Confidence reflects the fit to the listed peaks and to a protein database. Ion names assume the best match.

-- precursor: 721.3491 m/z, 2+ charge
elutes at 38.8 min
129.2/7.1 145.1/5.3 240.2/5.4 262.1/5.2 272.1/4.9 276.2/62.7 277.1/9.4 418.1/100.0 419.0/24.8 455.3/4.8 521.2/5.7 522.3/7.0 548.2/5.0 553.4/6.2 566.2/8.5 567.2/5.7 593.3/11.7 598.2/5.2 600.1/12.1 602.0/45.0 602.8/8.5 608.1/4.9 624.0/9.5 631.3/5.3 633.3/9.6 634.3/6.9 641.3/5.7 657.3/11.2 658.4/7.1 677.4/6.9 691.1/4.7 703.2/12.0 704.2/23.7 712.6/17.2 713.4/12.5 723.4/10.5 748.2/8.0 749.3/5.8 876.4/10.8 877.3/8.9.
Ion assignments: 276.2 = y2 +TR, 633.3 = y5 +ELD, 748.2 = y6 +D, 876.4 = y7 +K, 553.4 = y9^2 +ND, 602.0 = y10^2 +P, 240.2 = b2 +(-17.03)-QK, 566.2 = b5 +PND, 548.2 = b5-H2O, 677.4 = b6-NH3, 712.6 = prec-H2O^2
Putative peptide: (-17.03)-QKPNDKDELDTR
Probability: 0.99
Other candidates: none found
Molecular formula: C59H96N18O24 | Calculated mass: 1440.6845 Da | Precursor error: -0.6 ppm | Cleavages seen: 6 of 11 | Protein: Midasin (Mdn1, A2ANY6) | Protein positions: 1430-1441 | Observed mass: 1440.684 Da | Residues whose order the peaks leave open: Q1-K2, N4-D5, E8-D10, T11-R12

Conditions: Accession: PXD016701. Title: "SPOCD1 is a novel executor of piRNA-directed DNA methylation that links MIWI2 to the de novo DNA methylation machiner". Species sampled: Mus musculus. Sample details: material: foetal testis; time: embryonic day 16.5; genotype: wild type; treatment: benzonase; extract: anti-HA immunoprecipitation. Cleaved with trypsin. Measured on Orbitrap Fusion Lumos (HCD). Low-resolution MS/MS; allow 0.5 m/z on fragment masses.